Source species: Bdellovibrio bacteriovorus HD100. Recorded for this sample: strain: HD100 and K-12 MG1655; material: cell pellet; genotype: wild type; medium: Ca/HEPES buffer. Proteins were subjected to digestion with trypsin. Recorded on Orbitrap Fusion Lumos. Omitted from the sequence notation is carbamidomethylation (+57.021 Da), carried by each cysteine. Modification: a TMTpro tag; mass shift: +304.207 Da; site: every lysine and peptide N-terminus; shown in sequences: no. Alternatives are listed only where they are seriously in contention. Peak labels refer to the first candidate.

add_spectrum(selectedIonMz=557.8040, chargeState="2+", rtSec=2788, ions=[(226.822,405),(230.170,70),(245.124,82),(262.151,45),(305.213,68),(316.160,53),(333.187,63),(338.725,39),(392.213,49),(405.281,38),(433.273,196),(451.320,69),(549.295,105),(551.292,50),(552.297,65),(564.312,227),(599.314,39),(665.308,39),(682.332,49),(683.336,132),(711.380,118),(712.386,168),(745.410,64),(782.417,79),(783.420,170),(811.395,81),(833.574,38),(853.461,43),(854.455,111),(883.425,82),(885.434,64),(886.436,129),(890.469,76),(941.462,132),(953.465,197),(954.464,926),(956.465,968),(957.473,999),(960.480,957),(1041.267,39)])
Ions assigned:
- 262.151: y(2)
- 333.187: y(3)
- 551.292: y(5)
- 682.332: y(6)
- 433.273: b(1)
- 564.312: b(2)
- 711.380: b(3)
- 782.417: b(4)
- 853.461: b(5)
- 245.124: y(2)-NH3
- 316.160: y(3)-NH3
- 665.308: y(6)-NH3
- 405.281: a(1)
- 305.213: whole tag
Leading candidate: QMFAASR (prob. 99%)
Mods: only the fixed ones | Formula: C42[13C]7H80N12[15N]2O13S | Theoretical neutral mass: 1113.5926 Da | Precursor mass error: +0.8 ppm | Backbone bonds with an ion: 5 of 6 | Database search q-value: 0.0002 | Organism: Bdellovibrio bacteriovorus | Residues whose order the peaks leave open: S6-R7